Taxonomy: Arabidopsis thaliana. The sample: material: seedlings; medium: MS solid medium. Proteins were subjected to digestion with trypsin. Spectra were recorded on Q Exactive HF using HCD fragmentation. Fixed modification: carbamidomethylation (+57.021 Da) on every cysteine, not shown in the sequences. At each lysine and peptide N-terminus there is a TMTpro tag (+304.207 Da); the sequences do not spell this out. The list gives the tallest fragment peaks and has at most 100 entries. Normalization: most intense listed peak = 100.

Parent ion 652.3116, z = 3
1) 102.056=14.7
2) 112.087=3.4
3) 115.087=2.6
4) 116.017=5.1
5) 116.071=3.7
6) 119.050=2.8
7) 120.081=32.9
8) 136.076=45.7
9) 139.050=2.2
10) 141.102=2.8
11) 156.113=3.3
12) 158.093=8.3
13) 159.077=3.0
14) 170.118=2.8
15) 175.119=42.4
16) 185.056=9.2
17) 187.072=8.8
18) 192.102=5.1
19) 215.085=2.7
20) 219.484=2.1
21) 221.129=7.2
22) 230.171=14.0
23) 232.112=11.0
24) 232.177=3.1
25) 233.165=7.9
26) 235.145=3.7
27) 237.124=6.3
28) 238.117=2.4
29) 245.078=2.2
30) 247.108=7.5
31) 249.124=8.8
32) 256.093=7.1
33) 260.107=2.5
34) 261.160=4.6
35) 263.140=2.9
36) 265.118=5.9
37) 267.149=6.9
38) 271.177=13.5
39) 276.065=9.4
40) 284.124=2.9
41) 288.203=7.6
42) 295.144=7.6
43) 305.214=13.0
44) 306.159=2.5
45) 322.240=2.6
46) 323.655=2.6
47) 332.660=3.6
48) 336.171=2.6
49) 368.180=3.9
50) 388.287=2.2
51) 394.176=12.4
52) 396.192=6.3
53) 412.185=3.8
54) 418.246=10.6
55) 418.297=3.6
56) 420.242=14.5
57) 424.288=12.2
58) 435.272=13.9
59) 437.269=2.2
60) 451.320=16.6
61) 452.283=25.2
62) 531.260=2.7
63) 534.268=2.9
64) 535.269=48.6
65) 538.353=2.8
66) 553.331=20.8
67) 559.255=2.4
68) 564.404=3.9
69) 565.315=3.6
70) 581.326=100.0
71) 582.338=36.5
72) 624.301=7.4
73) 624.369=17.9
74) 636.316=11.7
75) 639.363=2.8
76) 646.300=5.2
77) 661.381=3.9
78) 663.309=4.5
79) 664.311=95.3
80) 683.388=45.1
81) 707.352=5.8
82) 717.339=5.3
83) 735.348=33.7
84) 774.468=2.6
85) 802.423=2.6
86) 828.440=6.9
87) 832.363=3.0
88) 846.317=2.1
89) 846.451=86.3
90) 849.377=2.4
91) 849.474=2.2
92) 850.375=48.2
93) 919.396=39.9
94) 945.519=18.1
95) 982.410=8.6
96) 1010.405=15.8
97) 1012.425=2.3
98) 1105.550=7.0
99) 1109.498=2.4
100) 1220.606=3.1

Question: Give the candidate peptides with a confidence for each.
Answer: DDEADCVYTFFLR, probability 0.99

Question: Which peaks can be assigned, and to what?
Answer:
* 664.311 = b3
* 846.451 = y6
* 535.269 = b2
* 850.375 = b5
* 136.076 = immonium Y
* 683.388 = y5
* 175.119 = y1
* 582.338 = y4
* 735.348 = b4
* 120.081 = immonium F
* 945.519 = y7
* 1010.405 = b6
* 102.056 = immonium E
* 420.242 = b1
* 435.272 = y3
* 271.177 = y2-NH3
* 305.214 = tag ion
* 394.176 = int YTF-H2O
* 636.316 = a3
* 232.112 = int CV-CO
* 418.246 = y3-NH3
* 276.065 = int DC
* 249.124 = int TF
* 187.072 = int AD
* 982.410 = a6
* 158.093 = y1-NH3
* 233.165 = int FL-CO
* 295.144 = int FF
* 288.203 = y2
* 247.108 = int YT-H2O
* 221.129 = int TF-CO
* 1105.550 = y8
* 828.440 = y6-H2O
* 267.149 = int FF-CO
* 396.192 = int TFF
* 237.124 = int YT-CO
* 265.118 = int YT
* 707.352 = a4
* 717.339 = b4-H2O
* 261.160 = int FL
* 412.185 = int YTF
* 235.145 = int VY-CO
* 565.315 = y4-NH3
* 112.087 = immonium R-NH3
* 159.077 = int AD-CO
* 832.363 = b5-H2O
* 263.140 = int VY
* 260.107 = int CV
* 559.255 = int YTFF
* 245.078 = int DE

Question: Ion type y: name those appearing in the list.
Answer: y1, y2, y3, y4, y5, y6, y7 and y8.

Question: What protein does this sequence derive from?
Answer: PLAT domain-containing protein 2 (PLAT2, Q9SIE7), residues 26 to 38.